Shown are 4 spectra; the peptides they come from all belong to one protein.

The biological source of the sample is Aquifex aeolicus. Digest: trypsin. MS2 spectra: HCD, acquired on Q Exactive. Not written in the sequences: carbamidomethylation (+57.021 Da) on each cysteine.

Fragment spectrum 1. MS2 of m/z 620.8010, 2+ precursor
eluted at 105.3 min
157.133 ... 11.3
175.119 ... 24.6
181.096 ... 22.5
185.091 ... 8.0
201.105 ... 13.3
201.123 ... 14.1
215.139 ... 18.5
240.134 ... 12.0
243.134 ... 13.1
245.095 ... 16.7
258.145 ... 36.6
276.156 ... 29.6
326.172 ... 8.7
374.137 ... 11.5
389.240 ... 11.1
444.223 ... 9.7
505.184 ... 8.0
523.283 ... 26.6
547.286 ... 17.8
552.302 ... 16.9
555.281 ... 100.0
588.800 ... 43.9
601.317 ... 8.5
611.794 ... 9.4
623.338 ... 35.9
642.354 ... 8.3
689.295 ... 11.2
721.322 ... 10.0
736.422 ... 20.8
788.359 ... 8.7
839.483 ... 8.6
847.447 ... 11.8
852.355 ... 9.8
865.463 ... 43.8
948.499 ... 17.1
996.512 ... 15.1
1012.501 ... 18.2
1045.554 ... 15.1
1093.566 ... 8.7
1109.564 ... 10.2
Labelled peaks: 276.16 is y2; 389.24 is y3; 552.30 is y4; 623.34 is y5; 736.42 is y6; 865.46 is y7; 996.51 is y8; 1093.57 is y9; 547.29 is y9^2+; 245.10 is b2; 505.18 is b4; 689.30 is b6; 852.36 is b7; 258.15 is y2-H2O; 847.45 is y7-H2O; 181.10 is b2-CH4SO; 788.36 is b7-CH4SO; 588.80 is p-CH4SO^2+; 611.79 is p-H2O^2+; 215.14 is int EL-CO; 243.13 is int EL
Best match: M[Oxidation]PMELAYIEK
Confidence: good, 95%
Alternatives: MPM[Oxidation]ELAYIEK (speculative, 5%)
These differ only in where the modification sits.

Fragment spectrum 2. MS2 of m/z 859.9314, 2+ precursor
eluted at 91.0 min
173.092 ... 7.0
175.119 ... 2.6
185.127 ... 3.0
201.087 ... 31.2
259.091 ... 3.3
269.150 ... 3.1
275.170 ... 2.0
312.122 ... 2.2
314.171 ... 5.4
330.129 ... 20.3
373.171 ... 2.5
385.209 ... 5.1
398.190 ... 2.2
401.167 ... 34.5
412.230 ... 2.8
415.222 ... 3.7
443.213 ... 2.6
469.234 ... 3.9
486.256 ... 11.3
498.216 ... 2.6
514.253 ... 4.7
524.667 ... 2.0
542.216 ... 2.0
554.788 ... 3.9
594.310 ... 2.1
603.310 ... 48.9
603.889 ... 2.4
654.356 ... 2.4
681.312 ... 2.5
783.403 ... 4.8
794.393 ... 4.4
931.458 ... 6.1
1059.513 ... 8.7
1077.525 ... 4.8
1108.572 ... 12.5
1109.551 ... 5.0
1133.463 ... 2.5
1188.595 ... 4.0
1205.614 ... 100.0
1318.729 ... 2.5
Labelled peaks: 275.17 is y2; 412.23 is y3; 654.36 is y5; 783.40 is y6; 1108.57 is y9; 554.79 is y9^2+; 1205.61 is y10; 603.31 is y10^2+; 201.09 is b2; 330.13 is b3; 401.17 is b4; 514.25 is b5; 1188.60 is y10-NH3; 594.31 is y10-H2O^2+; 312.12 is b3-H2O; 173.09 is a2; 373.17 is a4; 486.26 is a5; 185.13 is int AL; 259.09 is int EE; 314.17 is int EAL; 443.21 is int EEAL; 681.31 is int PPLDEE
Best match: AEEALPPLDEELHQK
Confidence: firm, 99%

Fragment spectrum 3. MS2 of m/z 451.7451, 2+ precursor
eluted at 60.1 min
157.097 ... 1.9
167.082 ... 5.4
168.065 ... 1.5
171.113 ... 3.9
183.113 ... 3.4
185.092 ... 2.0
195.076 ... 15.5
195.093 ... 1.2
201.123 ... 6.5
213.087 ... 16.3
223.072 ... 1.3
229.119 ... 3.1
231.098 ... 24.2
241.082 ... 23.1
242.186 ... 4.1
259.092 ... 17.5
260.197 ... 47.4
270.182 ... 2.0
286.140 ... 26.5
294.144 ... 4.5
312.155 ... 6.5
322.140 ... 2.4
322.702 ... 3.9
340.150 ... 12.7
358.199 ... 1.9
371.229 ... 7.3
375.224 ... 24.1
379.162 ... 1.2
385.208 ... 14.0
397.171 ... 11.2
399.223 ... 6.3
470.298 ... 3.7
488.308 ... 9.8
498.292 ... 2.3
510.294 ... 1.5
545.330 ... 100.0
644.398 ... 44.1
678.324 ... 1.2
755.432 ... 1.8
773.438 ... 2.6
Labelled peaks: 260.20 is y2; 375.22 is y3; 488.31 is y4; 545.33 is y5; 644.40 is y6; 322.70 is y6^2+; 773.44 is y7; 259.09 is b2; 242.19 is y2-H2O; 358.20 is y3-NH3; 470.30 is y4-H2O; 755.43 is y7-H2O; 241.08 is b2-H2O; 340.15 is b3-H2O; 397.17 is b4-H2O; 231.10 is a2; 157.10 is int VG; 171.11 is int GL; 201.12 is int EV-CO; 229.12 is int EV; 270.18 is int VGL; 286.14 is int EVG; 385.21 is int VGLD; 399.22 is int EVGL
Best match: EEVGLDIK
Confidence: firm, 99%

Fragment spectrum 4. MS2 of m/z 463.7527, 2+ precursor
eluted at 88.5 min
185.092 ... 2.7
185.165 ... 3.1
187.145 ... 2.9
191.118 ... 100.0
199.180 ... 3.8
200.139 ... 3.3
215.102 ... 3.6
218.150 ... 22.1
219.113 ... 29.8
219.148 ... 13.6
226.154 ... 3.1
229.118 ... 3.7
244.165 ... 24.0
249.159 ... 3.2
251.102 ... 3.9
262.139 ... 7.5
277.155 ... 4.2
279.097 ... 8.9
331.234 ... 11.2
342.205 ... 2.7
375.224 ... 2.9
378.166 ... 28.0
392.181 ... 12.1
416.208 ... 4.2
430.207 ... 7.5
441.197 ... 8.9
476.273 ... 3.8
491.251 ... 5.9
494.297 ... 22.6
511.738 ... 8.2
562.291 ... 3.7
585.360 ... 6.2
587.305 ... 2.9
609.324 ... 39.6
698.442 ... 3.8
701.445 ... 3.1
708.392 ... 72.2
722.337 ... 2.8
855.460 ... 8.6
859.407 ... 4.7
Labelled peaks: 218.15 is y2; 331.23 is y3; 494.30 is y4; 609.32 is y5; 708.39 is y6; 855.46 is y7; 219.11 is b2; 200.14 is y2-H2O; 191.12 is a2; 215.10 is int VD; 249.16 is int YL-CO; 251.10 is int DY-CO; 277.16 is int YL; 279.10 is int DY; 378.17 is int VDY; 392.18 is int DYL; 491.25 is int VDYL
Best match: AFVDYLAK
Confidence: firm, 99%

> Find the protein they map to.
Uncharacterized protein aq_616 (aq_616, O66868).

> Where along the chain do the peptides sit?
MPMELAYIEK (12-21), EEVGLDIK (25-32), AFVDYLAK (97-104), AEEALPPLDEELHQK (112-126).

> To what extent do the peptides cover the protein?
41 of its 167 residues (25%).